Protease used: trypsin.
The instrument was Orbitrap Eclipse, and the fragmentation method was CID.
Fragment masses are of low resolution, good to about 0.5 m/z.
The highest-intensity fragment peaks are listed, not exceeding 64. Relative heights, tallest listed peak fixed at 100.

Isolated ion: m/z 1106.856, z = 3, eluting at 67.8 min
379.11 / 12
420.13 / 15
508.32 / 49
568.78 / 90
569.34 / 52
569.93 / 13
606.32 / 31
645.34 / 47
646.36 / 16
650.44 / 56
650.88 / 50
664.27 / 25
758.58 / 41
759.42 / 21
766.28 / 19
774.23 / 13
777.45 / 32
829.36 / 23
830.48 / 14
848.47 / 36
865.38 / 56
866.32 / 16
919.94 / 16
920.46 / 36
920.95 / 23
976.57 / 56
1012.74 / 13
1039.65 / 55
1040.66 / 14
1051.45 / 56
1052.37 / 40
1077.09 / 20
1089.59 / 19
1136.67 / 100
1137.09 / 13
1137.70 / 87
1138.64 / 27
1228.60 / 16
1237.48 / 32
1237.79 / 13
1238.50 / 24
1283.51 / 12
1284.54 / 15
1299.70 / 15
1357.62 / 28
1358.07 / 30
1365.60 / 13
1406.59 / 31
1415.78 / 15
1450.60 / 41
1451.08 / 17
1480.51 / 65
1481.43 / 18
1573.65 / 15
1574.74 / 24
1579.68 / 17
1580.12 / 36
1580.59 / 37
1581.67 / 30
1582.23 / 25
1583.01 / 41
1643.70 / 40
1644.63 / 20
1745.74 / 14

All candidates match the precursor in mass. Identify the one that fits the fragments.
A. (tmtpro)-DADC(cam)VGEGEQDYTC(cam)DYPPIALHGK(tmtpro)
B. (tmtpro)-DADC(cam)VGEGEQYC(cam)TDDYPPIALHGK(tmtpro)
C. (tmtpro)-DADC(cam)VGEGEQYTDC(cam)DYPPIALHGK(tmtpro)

Select A ((tmtpro)-DADC(cam)VGEGEQDYTC(cam)DYPPIALHGK(tmtpro)).

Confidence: 99%
Fragment annotation: {"420.13": "b1", "508.32": "y2", "568.78": "y8^2", "606.32": "b3", "645.34": "y3", "646.36": "y3 isotope", "650.44": "y9^2", "758.58": "y4", "759.42": "y4 isotope", "766.28": "b4", "829.36": "y5 or y12-18^2", "865.38": "b5", "866.32": "b5 isotope", "920.46": "y13^2", "1039.65": "y7", "1040.66": "y7 isotope", "1051.45": "b7", "1052.37": "b7 isotope", "1136.67": "y8", "1237.48": "b9", "1299.70": "y9", "1357.62": "y21^2", "1365.60": "b10", "1406.59": "b22^2", "1450.60": "y23^2", "1480.51": "b11", "1481.43": "b11 isotope", "1574.74": "y11", "1643.70": "b12", "1644.63": "b12 isotope"}